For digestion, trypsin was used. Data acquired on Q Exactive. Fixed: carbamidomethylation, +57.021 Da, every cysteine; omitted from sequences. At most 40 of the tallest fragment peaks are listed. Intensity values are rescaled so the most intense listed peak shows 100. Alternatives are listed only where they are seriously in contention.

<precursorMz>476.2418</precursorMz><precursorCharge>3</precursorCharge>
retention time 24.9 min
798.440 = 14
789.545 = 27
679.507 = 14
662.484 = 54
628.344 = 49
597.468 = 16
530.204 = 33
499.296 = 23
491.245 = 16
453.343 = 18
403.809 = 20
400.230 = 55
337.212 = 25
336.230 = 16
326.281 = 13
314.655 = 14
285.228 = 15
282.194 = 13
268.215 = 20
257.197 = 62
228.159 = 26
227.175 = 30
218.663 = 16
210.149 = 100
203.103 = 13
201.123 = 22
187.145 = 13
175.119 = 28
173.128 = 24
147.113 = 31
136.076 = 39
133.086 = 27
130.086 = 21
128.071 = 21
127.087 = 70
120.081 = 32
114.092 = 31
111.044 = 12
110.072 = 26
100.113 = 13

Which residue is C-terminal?
Residue: arginine (R).

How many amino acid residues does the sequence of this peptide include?
Peptide length = 13 residues.

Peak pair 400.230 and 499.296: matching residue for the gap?
Difference 99.066, in line with valine (V) (residue mass 99.068).

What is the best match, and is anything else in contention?
AHSSM(ox)VGLEVPQR [99%]

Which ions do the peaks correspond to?
175.119 [y1], 400.230 [y3], 499.296 [y4], 628.344 [y5], 798.440 [y7], 530.204 [b5], 110.072 [imm H]

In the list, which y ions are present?
y1, y3, y4, y5 and y7.

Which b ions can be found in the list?
b5.

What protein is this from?
Phosphoglycerate kinase (PGK1, P46273), residues 171 to 183.

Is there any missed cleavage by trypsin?
The peptide contains none.